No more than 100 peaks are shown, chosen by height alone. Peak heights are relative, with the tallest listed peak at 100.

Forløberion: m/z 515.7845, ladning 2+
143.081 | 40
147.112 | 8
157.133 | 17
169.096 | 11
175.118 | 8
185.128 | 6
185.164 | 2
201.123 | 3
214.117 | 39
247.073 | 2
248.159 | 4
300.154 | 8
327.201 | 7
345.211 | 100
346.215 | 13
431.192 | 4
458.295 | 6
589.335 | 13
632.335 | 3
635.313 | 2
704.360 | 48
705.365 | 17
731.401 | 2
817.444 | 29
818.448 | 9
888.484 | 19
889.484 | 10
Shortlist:
1) AAALN(+0.98)MIPTK (0.99)
Elemental formula: C45H79N11O14S
Error: +1.5 ppm
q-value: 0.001
Precursor neutral mass: 1029.554 Da
Order not fixed by the main ion series: none
Peak annotations:
147.112  y(1)
248.159  y(2)
345.211  y(3)
458.295  y(4)
589.335  y(5)
704.360  y(6)
817.444  y(7)
888.484  y(8)
143.081  b(2)
214.117  b(3)
327.201  b(4)
157.133  AL-CO internal
185.128  AL internal
247.073  N(+0.98)M internal
300.154  ALN(+0.98) internal
431.192  ALN(+0.98)M internal
346.215  y(3) M+1
705.365  y(6) M+1
818.448  y(7) M+1
889.484  y(8) M+1

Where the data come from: Sample details: organism: Homo sapiens; material: dental calculus (archaeological); extract: SP3 protein extraction, trypsin digest. enzyme=trypsin. What were the spectra measured on? Q Exactive.